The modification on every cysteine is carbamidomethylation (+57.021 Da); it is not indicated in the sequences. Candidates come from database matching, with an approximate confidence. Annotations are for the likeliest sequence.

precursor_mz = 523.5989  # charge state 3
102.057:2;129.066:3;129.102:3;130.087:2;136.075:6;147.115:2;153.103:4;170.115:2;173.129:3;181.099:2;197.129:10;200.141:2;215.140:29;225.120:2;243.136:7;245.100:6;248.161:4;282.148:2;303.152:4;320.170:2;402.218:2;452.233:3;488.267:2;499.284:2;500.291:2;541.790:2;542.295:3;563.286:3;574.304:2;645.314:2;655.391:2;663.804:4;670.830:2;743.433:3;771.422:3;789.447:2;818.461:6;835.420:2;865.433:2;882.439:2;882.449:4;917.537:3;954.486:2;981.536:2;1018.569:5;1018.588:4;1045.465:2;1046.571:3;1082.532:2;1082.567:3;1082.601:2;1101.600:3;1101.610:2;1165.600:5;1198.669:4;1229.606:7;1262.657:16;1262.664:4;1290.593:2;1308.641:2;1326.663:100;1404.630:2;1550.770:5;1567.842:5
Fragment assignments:
147.115: y_1
248.161: y_2
563.286: y_5
282.148: y_5 2+
882.449: y_7
981.536: y_8
1082.567: y_9
541.790: y_9 2+
1229.606: y_10
1326.663: y_11
243.136: b_2
129.102: y_1-H2O
130.087: y_1-NH3
655.391: y_6-CH4SO
818.461: y_7-CH4SO
865.433: y_7-NH3
1018.569: y_9-CH4SO
1262.664: y_11-CH4SO
1308.641: y_11-H2O
102.057: a_1
215.140: a_2
488.267: int YRPA
136.075: immonium Y
542.295: y_9 2+ isotope
Rank 1: EIPM[Oxidation]TVYRPAM[Oxidation]TK (confidence 0.99)
Modifications: oxidation on M4 and oxidation on M11; Chemical formula: C68H113N17O21S2; Calculated mass: 1567.7738 Da; Error: +0.7 ppm; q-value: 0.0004; Observed mass: 1567.775 Da

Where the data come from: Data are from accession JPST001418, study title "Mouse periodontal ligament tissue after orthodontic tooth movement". In terms of species, the sample is from Mus musculus. The study profiles the extracellular matrix proteome of mouse molar periodontal ligament and how it changes under mechanical loading. Orthodontic tooth movement was induced with a coil spring for 14 days, the contralateral molar served as control, and the mesial (compression) and distal (tension) sides of the ligament were laser-microdissected and analysed separately. Conditions of this sample: strain: C57BL/6J; material: periodontal ligament, distal side (tension); treatment: orthodontic tooth movement (Ni-Ti coil spring, 25 gf); time: 14 days. The protease here was trypsin. The measurements were made on TripleTOF 5600.